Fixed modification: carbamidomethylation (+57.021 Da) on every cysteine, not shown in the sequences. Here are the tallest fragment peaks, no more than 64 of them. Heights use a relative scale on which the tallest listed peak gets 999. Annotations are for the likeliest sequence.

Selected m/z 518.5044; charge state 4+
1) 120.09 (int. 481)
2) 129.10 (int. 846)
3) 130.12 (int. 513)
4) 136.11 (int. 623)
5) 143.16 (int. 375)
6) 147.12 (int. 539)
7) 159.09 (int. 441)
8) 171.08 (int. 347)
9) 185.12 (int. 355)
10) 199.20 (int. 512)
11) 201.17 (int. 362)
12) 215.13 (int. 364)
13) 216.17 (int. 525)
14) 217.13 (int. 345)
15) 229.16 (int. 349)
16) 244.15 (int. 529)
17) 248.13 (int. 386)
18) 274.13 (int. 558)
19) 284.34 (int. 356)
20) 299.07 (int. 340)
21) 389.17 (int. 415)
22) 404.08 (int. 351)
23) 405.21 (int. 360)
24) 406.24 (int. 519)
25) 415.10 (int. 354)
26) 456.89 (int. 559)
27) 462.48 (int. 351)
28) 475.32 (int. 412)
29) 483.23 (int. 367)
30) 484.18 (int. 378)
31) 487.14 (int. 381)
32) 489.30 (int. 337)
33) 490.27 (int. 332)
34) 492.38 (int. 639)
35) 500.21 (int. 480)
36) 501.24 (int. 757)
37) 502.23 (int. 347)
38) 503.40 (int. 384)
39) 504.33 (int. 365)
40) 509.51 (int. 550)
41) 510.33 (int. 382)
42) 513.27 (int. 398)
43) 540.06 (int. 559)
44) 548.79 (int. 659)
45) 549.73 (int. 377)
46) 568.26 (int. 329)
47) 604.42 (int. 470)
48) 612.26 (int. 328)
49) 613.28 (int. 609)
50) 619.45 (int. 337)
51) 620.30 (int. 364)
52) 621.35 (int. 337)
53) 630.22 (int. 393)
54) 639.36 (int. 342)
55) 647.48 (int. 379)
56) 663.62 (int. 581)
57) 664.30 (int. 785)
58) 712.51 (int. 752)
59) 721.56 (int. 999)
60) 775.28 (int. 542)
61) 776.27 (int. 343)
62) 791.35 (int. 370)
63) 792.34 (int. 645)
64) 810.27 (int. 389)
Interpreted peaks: 147.12: y(1) +K, 248.13: y(2) +T, 475.32: y(4) +NL, 612.26: y(5) +H, 775.28: y(6) +Y, 492.38: y(8)²⁺ +AH, 548.79: y(9)²⁺ +I, 721.56: y(12)²⁺ +DTE, 274.13: b(2) +LC, 389.17: b(3) +D, 630.22: b(5) +QL, 136.11: immonium Y, 776.27: y(6) 13C
Candidate: LCDQLDTEIAHYHNLTK
Probability: 0.99
Formula: C89H139N25O30S
Theoretical neutral mass: 2069.9840 Da
Precursor error: +2.1 ppm
Share of listed intensity explained: 23%
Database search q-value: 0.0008
Protein match: Tropomyosin (A0A913XRC7)
Species: Exaiptasia diaphana
Neutral mass: 2069.988 Da
Stretches of unproven order: L1-C2, Q4-L5, D6-E8, A10-H11, N14-L15

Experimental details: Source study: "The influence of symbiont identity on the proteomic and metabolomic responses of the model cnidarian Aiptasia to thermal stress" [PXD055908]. This one is from Exaiptasia diaphana. Conditions of this sample: material: host tissue fraction (symbionts removed). The digestion used trypsin. Acquisition details: instrument Orbitrap Fusion Lumos, fragmentation HCD. Fragments were measured at unit resolution, so match them within 0.5 m/z.